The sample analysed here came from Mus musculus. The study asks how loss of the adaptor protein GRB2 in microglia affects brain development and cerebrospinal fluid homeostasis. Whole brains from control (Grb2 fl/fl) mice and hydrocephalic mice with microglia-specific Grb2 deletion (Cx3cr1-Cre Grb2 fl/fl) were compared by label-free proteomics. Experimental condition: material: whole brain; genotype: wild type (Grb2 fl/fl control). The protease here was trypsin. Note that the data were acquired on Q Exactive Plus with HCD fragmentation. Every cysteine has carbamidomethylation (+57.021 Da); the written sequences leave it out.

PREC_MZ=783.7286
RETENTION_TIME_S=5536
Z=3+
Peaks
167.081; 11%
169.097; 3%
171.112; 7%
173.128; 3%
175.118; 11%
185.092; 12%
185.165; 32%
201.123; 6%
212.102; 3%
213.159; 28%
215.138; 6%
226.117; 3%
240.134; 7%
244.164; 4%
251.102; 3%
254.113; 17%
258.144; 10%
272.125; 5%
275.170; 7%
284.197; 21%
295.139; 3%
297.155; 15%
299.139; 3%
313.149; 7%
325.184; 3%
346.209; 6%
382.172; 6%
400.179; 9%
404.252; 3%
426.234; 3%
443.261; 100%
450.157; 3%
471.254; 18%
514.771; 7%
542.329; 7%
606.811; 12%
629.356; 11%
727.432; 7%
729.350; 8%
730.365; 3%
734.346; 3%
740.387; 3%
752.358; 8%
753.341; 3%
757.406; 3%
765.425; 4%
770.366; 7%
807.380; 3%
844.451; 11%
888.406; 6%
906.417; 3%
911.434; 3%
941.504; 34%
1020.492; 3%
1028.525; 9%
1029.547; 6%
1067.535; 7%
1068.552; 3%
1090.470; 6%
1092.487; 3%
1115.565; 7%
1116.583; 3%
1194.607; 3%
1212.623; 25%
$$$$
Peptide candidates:
#1 VIAVNDYGFGTPSSPSQSVPAQK (99%)
Mods: none | Formula: C104H161N27O35 | Protein's organism: Mus musculus
Identified fragments: 167.081 internal PS-H2O; 169.097 internal PA; 171.112 internal AV; 185.092 internal PS; 185.165 a2; 213.159 b2; 254.113 internal PSS-H2O; 258.144 y2-NH3; 272.125 internal PSS; 275.170 y2; 284.197 b3; 295.139 internal PSQ-H2O; 297.155 internal PAQ; 313.149 internal PSQ; 346.209 y3; 400.179 internal AVND; 426.234 y4-NH3; 443.261 y4; 471.254 y9^2; 514.771 y10^2; 542.329 y5; 606.811 y12^2; 629.356 y6; 740.387 y7-NH3; 844.451 y8; 941.504 y9; 1028.525 y10; 1115.565 y11; 1194.607 y12-H2O; 1212.623 y12